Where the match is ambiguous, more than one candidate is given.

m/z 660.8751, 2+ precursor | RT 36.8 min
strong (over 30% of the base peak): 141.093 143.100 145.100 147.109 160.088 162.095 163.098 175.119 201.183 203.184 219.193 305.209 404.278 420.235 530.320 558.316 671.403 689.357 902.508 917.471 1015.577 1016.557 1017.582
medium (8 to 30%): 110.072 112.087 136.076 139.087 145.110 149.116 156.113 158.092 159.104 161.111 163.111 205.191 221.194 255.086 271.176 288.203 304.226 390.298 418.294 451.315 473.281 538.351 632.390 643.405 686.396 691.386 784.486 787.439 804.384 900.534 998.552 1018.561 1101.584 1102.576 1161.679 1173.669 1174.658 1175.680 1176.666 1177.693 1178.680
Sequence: [iTRAQ8plex]-VLDSEGQLR, probability 0.99
Modified residues: an iTRAQ 8-plex tag on the N-terminus; Elemental formula: C49[13C]7H97N16[15N]O19; Explained intensity: 16%; Bond coverage: 6 of 8; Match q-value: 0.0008; Residues whose order the peaks leave open: S4-E5, G6-Q7
Marked peaks:
| m/z | ion |
|---|---|
| 112.087 | R-NH3 immonium |
| 158.092 | y1-NH3 |
| 175.119 | y1 |
| 271.176 | y2-NH3 |
| 288.203 | y2 |
| 404.278 | b1 |
| 473.281 | y4 |
| 632.390 | b3 |
| 689.357 | y6 |
| 804.384 | y7 |
| 917.471 | y8 |

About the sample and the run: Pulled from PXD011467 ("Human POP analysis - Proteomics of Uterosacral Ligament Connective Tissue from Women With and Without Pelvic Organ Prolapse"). Organism(s): Homo sapiens. Conditions of this sample: material: uterosacral ligament connective tissue. The proteins had been digested by trypsin. Instrument used: Q Exactive.